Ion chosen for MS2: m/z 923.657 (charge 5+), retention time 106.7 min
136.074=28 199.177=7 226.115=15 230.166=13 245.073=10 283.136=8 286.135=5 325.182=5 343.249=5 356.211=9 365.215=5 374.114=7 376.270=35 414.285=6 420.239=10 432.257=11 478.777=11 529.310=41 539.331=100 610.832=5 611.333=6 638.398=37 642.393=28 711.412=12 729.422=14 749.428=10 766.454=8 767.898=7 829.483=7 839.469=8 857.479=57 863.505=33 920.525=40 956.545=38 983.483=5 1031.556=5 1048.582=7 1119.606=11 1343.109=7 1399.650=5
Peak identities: 539.331 y2, 857.479 b6, 529.310 b3, 920.525 y6, 956.545 b7, 638.398 y3, 376.270 y1, 863.505 y5, 642.393 b4, 136.074 immonium Y, 226.115 int(PQ), 729.422 b5, 230.166 intact tag, 711.412 b5-18, 1119.606 b8, 432.257 y5^2, 749.428 y4-17, 245.073 int(DE), 839.469 b6-18, 283.136 int(QGP), 766.454 y4, 1048.582 y7, 374.114 int(DEE), 829.483 a6, 414.285 b2, 343.249 b1, 1031.556 y7-17, 286.135 int(GID), 325.182 int(PQV)
Call: (+229.16)-IADISQVYTQNAEMRPLGC(+57.02)C(+57.02)M(+15.99)ILIGIDEEQGPQVYK(+229.16), weak, 55%; or (+229.16)-IADISQVYTQNAEM(+15.99)RPLGC(+57.02)C(+57.02)MILIGIDEEQGPQVYK(+229.16), very weak, 30%
Source protein: Proteasome subunit alpha type-6 (Psma6, Q9QUM9) | Taxon: Mus musculus

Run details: Species sampled: Mus musculus. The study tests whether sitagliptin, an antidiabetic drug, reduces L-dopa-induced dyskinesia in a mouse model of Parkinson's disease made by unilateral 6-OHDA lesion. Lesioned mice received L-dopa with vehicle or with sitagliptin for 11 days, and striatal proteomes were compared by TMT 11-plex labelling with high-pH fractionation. Recorded for this sample: run type: fraction series; material: striatum; mixed conditions: vehicle + L-dopa and sitagliptin + L-dopa; fraction: fraction 11. Proteins were cut into peptides with trypsin. Instrument: Orbitrap Exploris 240; fragmentation: HCD.